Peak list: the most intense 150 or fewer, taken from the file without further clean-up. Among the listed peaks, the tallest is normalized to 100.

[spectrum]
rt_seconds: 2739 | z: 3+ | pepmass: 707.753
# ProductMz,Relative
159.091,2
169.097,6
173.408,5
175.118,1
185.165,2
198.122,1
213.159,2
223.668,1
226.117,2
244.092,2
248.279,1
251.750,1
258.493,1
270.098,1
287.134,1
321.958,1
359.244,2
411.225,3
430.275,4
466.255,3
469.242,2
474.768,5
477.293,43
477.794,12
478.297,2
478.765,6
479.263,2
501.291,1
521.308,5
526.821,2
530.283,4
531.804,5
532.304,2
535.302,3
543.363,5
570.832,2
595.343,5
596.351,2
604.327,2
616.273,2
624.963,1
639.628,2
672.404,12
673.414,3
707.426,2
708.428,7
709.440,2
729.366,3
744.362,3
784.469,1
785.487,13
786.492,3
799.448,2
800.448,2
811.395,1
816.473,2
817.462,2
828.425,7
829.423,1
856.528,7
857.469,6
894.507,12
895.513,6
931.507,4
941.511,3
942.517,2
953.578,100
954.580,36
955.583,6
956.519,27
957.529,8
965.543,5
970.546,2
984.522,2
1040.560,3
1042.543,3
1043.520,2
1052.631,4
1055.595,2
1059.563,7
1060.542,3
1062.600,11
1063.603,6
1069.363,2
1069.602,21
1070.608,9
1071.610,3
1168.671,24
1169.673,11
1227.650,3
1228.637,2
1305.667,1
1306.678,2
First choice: LVKPFQAGDLVPAIELALAR
Probability correct: 0.99
Calculated monoisotopic mass: 2120.2358 Da
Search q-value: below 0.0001
Protein match: Putative transcriptional regulatory protein pdtaR (pdtaR, A0A0D8FS13)
Protein positions: 101-120
Protein's organism: Ferrimicrobium acidiphilum
Cleavage: one end was not made by the enzyme
Peaks accounted for: y1+ (175.12), y3+ (359.24), y4+ (430.28), y5+ (543.36), y6+ (672.40), y7+ (785.49), y8+ (856.53), y9+ (953.58), y9++ (477.29), y10+ (1052.63), y10++ (526.82), b2+ (213.16), b7+ (784.47), b9+ (956.52), b9++ (478.77), b10+ (1069.60), b10++ (535.30), b11+ (1168.67), b19-NH3++ (965.54), a2+ (185.17), PA internal (169.10), AGD internal (244.09), PAIE internal (411.23), PAIELA internal (595.34), PFQAGD internal (616.27), y9++ M+1 (477.79), y9++ M+2 (478.30), b9++ M+1 (479.26), PAIELA internal M+1 (596.35), y7+ M+1 (786.49), y9+ M+1 (954.58), y9+ M+2 (955.58), b9+ M+1 (957.53), b10+ M+1 (1070.61), b10+ M+2 (1071.61), b11+ M+1 (1169.67)

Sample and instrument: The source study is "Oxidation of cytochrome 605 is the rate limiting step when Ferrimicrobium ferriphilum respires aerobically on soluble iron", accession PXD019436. Organism(s): Ferrimicrobium acidiphilum DSM 19497. The study asks which respiratory proteins let the acidophilic actinobacterium Ferrimicrobium acidiphilum oxidise extracellular ferrous iron, combining in situ absorbance kinetics on intact cells with genomic and proteomic analysis. For the proteome, a single cell pellet was digested and fractionated offline into 12 fractions, each analysed by LC-MS/MS. Conditions of this sample: strain: DSM 19497; material: cells. The sample was digested using trypsin. Setup: Orbitrap Fusion, HCD.